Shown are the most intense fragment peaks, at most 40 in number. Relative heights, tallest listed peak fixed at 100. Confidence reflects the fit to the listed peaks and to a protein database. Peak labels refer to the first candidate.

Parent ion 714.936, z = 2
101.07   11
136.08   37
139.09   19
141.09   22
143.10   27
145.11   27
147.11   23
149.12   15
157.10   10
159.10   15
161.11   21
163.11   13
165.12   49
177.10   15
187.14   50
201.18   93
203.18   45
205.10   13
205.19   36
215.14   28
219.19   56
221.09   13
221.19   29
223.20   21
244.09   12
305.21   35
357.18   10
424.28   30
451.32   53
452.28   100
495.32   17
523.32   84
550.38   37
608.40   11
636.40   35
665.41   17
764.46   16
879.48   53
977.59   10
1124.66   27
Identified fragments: y1 (451.32), y2 (550.38), y3 (665.41), y6 (977.59), b1 (452.28), b2 (523.32), b3 (636.40), b4 (764.46), b5 (879.48), a1 (424.28), a2 (495.32), a3 (608.40), int. LQD (357.18), immonium Q (101.07), whole tag (305.21)
Call: (itraq8)-FALQDVK(itraq8)
Probability correct: 99%
Also possible: none
Modified residues: an iTRAQ 8-plex tag on the N-terminus and an iTRAQ 8-plex tag on K7; Elemental formula: C52[13C]14H109N15[15N]2O17; Theoretical neutral mass: 1427.8598 Da; Explained intensity: 42%; Cleavages seen: 6 of 6; Organism: Phaeodactylum tricornutum

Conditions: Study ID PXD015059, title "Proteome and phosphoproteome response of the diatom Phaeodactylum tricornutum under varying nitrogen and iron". The sample comes from Phaeodactylum tricornutum. The sample: material: cells. Digestion was done with trypsin. Run on LTQ Orbitrap Velos.